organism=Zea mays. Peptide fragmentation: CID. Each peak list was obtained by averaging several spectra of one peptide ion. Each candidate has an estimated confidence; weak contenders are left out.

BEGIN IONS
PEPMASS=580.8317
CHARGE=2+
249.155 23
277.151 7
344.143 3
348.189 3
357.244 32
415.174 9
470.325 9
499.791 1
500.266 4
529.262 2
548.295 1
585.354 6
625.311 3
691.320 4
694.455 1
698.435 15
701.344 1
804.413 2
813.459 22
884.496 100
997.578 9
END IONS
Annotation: 357.244 y3 +PIK; 470.325 y4 +I; 585.354 y5 +D; 698.435 y6 +L; 813.459 y7 +D; 884.496 y8 +A; 997.578 y9 +I; 277.151 b2 +YI; 348.189 b3 +A; 691.320 b6 +DLD; 249.155 a2; 344.143 internal-DLD; 415.174 internal-ADLD
What it could be:
1. YIADLDIPIK (very strong)
Cleavages seen: 7 of 9
Order not fixed by the main ion series: P8-K10